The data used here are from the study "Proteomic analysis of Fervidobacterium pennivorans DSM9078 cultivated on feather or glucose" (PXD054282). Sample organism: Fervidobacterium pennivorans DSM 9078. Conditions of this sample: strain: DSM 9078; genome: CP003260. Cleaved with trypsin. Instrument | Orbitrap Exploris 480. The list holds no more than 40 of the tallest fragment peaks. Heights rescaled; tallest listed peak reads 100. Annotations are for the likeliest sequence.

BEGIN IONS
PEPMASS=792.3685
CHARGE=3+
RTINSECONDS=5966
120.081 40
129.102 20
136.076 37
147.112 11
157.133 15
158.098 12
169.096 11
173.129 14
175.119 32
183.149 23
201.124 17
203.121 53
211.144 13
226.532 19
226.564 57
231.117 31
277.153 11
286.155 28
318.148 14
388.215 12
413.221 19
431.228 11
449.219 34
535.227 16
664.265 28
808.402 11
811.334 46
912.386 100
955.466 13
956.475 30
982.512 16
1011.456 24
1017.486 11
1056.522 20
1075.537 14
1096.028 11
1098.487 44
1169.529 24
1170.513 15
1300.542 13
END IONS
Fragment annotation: 175.119 -> y(1) +R | 535.227 -> y(4) +NMD | 664.265 -> y(5) +E | 811.334 -> y(6) +F | 912.386 -> y(7) +T | 1011.456 -> y(8) +V | 1098.487 -> y(9) +S | 1169.529 -> y(10) +A | 1300.542 -> y(11) +M | 231.117 -> b(2) +MV | 318.148 -> b(3) +S | 431.228 -> b(4) +L | 1075.537 -> b(10) | 413.221 -> b(4)-H2O | 203.121 -> a(2) | 173.129 -> int(SL-CO) | 201.124 -> int(SL) | 120.081 -> imm F
Call: MVSLVTDSIEMASVTFENMDR (confident, 99%)
Molecular formula: C99H163N25O36S3
Monoisotopic mass: 2374.0855 Da
Intensity explained: 56%
Bond coverage: 12 of 20
Protein's organism: Fervidobacterium pennivorans
Order taken from the database: M1-V2, V5-E10, N18-D20